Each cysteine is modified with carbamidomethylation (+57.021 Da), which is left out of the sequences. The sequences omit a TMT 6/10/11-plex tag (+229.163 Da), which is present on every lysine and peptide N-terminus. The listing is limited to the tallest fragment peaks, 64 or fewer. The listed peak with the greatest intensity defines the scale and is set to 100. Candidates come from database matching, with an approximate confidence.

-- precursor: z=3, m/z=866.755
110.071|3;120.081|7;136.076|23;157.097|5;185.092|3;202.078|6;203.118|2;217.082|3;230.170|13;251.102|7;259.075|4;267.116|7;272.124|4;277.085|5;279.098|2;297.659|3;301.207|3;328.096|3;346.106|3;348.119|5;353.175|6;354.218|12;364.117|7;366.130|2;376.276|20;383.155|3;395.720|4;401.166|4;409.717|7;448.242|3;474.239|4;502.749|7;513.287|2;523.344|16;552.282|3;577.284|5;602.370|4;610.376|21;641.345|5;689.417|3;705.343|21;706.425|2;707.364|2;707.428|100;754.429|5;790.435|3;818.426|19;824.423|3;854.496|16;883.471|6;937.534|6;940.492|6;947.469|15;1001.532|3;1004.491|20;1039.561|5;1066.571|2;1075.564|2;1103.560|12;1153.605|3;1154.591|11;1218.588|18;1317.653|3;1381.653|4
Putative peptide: AM(ox)EQIEGVDYSEM(ox)FPSFK, 99%
Calculated mass: 2597.2435 Da; Matched intensity: 87%; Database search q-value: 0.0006; Precursor neutral mass: 2597.243 Da; Order not shown by the fragments: S11-E12
Peaks accounted for: y4 at 707.428 | immonium Y at 136.076 | y3 at 610.376 | b4 at 705.343 | b7 at 1004.491 | y1 at 376.276 | b5 at 818.426 | b9 at 1218.588 | y5 at 854.496 | y2 at 523.344 | b6 at 947.469 | intact tag at 230.170 | y4++ at 354.218 | b8 at 1103.560 | b9-CH4SO at 1154.591 | immonium F at 120.081 | int YS at 251.102 | int SEM(ox) at 364.117 | b7-CH4SO at 940.492 | b6-CH4SO at 883.471 | y6-CH4SO at 937.534 | b5-CH4SO at 754.429 | int DYS-H2O at 348.119 | b4-CH4SO at 641.345 | int M(ox)E at 277.085 | int GV at 157.097 | b3 at 577.284 | b8-CH4SO at 1039.561 | int GVD at 272.124 | int EGVD at 401.166 | int M(ox)E-H2O at 259.075 | b10 at 1381.653 | int PS at 185.092 | y4-H2O at 689.417 | y8-CH4SO at 1153.605 | y6 at 1001.532 | b2 at 448.242 | int SEM(ox)-H2O at 346.106 | b1 at 301.207 | int SE at 217.082 | a5 at 790.435 | b10-CH4SO at 1317.653 | int DYS at 366.130 | y7-CH4SO at 1066.571 | int DY at 279.098 | a8 at 1075.564 | b3-CH4SO at 513.287

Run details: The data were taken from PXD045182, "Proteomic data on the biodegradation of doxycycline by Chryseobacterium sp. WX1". Sample source (organism): Chryseobacterium sp. P567. Conditions of this sample: strain: WX1; material: cells; time: 24 h; medium: doxycycline degradation medium. Peptides were produced with trypsin as the protease. Peptides were fragmented with HCD and the spectra were recorded on Orbitrap Exploris 480.